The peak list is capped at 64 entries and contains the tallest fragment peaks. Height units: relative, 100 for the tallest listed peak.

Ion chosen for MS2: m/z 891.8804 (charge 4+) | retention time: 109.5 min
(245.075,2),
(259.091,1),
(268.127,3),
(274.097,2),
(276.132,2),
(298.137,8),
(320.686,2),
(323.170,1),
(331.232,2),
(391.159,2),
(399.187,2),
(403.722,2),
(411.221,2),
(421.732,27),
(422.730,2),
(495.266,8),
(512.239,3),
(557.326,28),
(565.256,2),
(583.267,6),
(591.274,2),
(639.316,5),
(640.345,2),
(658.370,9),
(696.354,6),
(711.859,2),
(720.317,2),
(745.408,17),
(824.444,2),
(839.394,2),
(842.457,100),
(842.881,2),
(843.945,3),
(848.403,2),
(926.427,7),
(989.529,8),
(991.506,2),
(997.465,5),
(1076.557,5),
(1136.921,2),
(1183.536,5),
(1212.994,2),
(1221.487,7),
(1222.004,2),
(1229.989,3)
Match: GFADSLEQTNHEKDSES(ph)SNDDTSFPSTPEAIK isolated at M+1 - outside chance, 20%; GFADSLEQTNHEKDS(ph)ESSNDDTSFPSTPEAIK isolated at M+1 - outside chance, 20%; GFADSLEQTNHEKDSESS(ph)NDDTSFPSTPEAIK isolated at M+1 - outside chance, 20%; GFADSLEQT(ph)NHEKDSESSNDDTSFPSTPEAIK isolated at M+1 - outside chance, 10%; another sequence or form - outside chance, 30%
Peak annotations, assuming the first: 276.13 -> b3; 298.14 -> internal-PEA; 320.69 -> y6-H2O++; 331.23 -> y3; 391.16 -> b4; 399.19 -> internal-TPEA; 411.22 -> internal-PEAI; 421.73 -> y8++; 495.27 -> y9++; 557.33 -> y5; 583.27 -> internal-PSTPEA; 591.27 -> b6; 658.37 -> y6; 720.32 -> b7; 745.41 -> y7; 824.44 -> y8-H2O; 842.46 -> y8; 989.53 -> y9; 1076.56 -> y10

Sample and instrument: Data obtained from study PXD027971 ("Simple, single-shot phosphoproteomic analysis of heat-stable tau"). The study covers Macaca mulatta and Rattus norvegicus. Sample details: material: dorsolateral prefrontal cortex; time: 19.5 years of age; age group: aged, low tau phosphorylation; extract: heat-stable fraction, TiO2 phosphopeptide enrichment. Digestion was done with trypsin. Analysis was carried out on Q Exactive.